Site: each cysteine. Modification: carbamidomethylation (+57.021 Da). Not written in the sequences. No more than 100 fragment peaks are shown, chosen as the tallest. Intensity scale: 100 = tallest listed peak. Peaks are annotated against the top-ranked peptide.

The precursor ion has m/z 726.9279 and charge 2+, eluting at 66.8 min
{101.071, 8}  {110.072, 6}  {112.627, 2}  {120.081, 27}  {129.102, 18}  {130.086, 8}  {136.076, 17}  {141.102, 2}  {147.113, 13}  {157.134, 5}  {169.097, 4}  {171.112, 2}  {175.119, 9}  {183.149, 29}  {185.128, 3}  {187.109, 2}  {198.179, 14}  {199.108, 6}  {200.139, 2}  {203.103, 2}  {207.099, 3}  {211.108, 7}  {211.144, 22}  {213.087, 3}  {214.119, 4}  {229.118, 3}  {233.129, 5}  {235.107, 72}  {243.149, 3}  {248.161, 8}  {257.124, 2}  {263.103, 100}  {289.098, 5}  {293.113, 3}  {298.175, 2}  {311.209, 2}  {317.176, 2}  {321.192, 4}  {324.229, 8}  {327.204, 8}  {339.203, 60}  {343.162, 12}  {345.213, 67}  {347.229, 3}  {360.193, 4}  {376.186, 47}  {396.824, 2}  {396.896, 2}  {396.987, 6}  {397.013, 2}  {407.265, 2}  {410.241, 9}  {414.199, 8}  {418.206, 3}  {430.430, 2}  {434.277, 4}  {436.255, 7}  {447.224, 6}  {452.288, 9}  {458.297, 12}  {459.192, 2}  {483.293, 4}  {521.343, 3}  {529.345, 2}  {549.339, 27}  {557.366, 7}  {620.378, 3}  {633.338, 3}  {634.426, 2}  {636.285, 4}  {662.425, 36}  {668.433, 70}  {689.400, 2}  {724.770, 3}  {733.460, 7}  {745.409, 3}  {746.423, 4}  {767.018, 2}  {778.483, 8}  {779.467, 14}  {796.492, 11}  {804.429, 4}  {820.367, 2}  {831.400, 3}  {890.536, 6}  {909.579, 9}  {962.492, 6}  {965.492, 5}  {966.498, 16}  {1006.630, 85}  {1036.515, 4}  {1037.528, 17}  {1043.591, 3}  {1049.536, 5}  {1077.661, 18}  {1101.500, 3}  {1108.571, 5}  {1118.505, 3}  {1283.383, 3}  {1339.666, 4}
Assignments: 101.071 -> imm(Q), 120.081 -> imm(F), 129.102 -> y1-H2O, 130.086 -> y1-NH3, 141.102 -> int(AP-CO), 147.113 -> y1, 157.134 -> int(IA-CO), 169.097 -> int(AP), 171.112 -> int(PT-CO), 183.149 -> int(PI-CO), 185.128 -> int(IA), 199.108 -> int(PT), 211.144 -> int(PI), 235.107 -> a2, 248.161 -> y2, 263.103 -> b2, 324.229 -> int(PII), 327.204 -> y3-H2O, 339.203 -> int(PIQ), 345.213 -> y3, 376.186 -> b3, 410.241 -> int(APIQ), 436.255 -> int(PIQP), 447.224 -> b4, 452.288 -> int(IQPI), 458.297 -> y4, 549.339 -> int(PIQPI), 662.425 -> int(PIQPII), 668.433 -> y6, 778.483 -> y7-H2O, 779.467 -> y7-NH3, 796.492 -> y7, 909.579 -> y8, 1006.630 -> y9, 1077.661 -> y10
Likeliest peptide: DFIAPIQPIIPTK [confident, 99%]
Modifications: none
Elemental formula: C70H113N15O18
Monoisotopic mass: 1451.8388 Da
Precursor error: +1.7 ppm
Explained intensity: 74%
Backbone bonds with an ion: 10 of 12
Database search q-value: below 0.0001
Order not fixed by the main ion series: D1-F2, P8-I9

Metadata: Sampled organism(s): Schistosoma mansoni. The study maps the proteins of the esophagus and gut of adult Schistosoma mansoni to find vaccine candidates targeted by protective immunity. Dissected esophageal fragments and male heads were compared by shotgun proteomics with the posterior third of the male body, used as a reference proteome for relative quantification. Experimental condition: material: esophageal fragment; time: adult, 45 days after mouse infection. Enzyme used for proteolysis: trypsin.